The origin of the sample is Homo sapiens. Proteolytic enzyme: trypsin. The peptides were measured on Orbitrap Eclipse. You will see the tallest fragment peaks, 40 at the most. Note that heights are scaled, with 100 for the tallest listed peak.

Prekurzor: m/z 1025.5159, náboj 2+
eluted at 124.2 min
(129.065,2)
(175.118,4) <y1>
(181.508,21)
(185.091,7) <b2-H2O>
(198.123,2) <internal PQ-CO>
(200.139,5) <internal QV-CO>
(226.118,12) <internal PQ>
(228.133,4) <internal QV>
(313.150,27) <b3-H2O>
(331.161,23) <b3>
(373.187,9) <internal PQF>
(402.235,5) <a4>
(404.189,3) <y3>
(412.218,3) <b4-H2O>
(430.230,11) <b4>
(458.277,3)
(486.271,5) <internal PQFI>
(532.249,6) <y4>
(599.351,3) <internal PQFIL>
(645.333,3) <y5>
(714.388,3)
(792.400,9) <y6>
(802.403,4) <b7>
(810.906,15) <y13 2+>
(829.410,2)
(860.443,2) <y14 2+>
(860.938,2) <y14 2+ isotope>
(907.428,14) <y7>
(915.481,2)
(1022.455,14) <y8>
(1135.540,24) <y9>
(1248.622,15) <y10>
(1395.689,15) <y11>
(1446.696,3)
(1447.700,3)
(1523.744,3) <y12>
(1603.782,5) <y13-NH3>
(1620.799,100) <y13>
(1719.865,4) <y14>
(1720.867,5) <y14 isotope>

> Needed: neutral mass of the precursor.
Computed: 2049.017 Da. Method: (m/z − 1.00728) × 2.

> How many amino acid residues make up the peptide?
17 amino acid residues.

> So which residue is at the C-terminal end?
R (arginine).

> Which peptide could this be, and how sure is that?
TTQVPQFILDDFIQNDR (confident, 99%)

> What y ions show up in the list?
y1, y3, y4, y5, y6, y7, y8, y9, y10, y11, y12, y13 and y14.

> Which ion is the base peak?
You are looking at y13 at m/z 1620.799, which corresponds to the last 13 residues (PQFILDDFIQNDR), charge 1+.

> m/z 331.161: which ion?
m/z 331.161 corresponds to b3, i.e. the first 3 residues (TTQ), charge 1+.

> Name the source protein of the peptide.
ATP-dependent RNA helicase A (DHX9, Q08211), residues 418 to 434.